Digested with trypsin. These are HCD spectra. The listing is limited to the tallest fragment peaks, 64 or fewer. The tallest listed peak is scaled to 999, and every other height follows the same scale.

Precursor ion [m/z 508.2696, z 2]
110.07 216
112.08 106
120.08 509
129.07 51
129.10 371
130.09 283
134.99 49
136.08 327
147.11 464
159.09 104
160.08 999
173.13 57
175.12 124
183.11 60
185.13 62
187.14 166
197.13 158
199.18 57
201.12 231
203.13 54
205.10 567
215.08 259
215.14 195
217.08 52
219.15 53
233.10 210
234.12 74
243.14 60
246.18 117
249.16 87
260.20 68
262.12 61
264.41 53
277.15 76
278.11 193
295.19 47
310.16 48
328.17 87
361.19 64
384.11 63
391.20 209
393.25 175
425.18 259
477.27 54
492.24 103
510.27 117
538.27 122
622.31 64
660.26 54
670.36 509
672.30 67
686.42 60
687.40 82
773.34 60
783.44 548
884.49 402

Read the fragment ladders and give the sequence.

The precursor at m/z 508.2696 with charge 2+ has a neutral mass of 1014.525 Da.

y-ion series, C-terminus onward, starting at 19.018 (water plus a proton):
y1 147.11: +128.09 = K
y2 246.18: +99.07 = V
y3 393.25: +147.07 = F
y5 670.36: +277.11 = a mass that would fit N + Y
y6 783.44: +113.08 = L/I
y7 884.49: +101.05 = T
From the last y ion to the whole peptide (MH+): 131.04 = M

Result: MTL<gap 277.11>FVK, incomplete where a mass is shown. Mass does not tell L from I, so L stands for either.

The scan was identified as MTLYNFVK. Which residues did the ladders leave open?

277.11 Da is YN, whose residues add up to 277.106.
Total: 1014.521 Da calculated, 1014.525 Da from the precursor.

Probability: 0.99
Assignments: a2 at 205.10; y6 at 783.44; y5 at 670.36; imm. F at 120.08; y1 at 147.11; y7 at 884.49; y1-H2O at 129.10; imm. Y at 136.08; y1-NH3 at 130.09; b2-H2O at 215.08; int. YNF at 425.18; b2 at 233.10; int. LYN at 391.20; int. TL at 215.14; int. YN at 278.11; y3 at 393.25; int. TL-CO at 187.14; int. TL-H2O at 197.13; int. LYNF at 538.27; y2 at 246.18; int. LY-CO at 249.16; b3-H2O at 328.17; int. LY at 277.15; int. NF-CO at 234.12; int. NFV at 361.19; int. NF at 262.12